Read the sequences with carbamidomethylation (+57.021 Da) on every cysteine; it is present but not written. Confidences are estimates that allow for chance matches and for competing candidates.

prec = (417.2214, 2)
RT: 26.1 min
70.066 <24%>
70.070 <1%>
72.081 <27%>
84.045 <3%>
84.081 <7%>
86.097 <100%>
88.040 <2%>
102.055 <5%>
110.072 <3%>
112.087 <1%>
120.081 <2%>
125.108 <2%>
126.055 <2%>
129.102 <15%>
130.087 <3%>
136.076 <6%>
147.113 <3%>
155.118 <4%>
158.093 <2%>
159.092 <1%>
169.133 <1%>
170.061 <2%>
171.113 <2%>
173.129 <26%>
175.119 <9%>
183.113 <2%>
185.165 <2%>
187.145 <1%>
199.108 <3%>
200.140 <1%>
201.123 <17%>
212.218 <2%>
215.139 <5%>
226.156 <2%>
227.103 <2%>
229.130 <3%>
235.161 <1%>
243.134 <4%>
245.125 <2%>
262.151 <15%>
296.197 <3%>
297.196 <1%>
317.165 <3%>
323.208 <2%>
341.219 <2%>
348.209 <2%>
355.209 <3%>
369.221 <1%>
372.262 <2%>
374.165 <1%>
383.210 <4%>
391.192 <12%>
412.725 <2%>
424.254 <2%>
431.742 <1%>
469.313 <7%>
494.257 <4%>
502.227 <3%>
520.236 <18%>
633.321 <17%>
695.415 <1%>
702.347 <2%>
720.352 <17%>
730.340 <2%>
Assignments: [(175.119, "y(1)"), (262.151, "y(2)"), (391.192, "y(3)"), (520.236, "y(4)"), (633.321, "y(5)"), (317.165, "y(5)(2+)"), (720.352, "y(6)"), (201.123, "b(2)"), (158.093, "y(1)-NH3"), (245.125, "y(2)-NH3"), (374.165, "y(3)-NH3"), (502.227, "y(4)-H2O"), (702.347, "y(6)-H2O"), (183.113, "b(2)-H2O"), (296.197, "b(3)-H2O"), (173.129, "a(2)"), (215.139, "internal LE-CO"), (243.134, "internal LE"), (84.045, "immonium E-H2O"), (86.097, "immonium L/I"), (102.055, "immonium E"), (112.087, "immonium R-NH3")]
Top candidate: LSLEESR
Match confidence: 99%
PTMs: none
Molecular formula: C34H60N10O14
Error: -1.0 ppm
Intensity explained: 62%
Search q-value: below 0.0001
Precursor neutral mass: 832.428 Da
Order not fixed by the main ion series: none

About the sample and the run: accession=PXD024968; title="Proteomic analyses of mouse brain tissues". Sample source (organism): Mus musculus. Protein cleavage by trypsin. The spectra come from Q Exactive HF, and fragmentation was by HCD.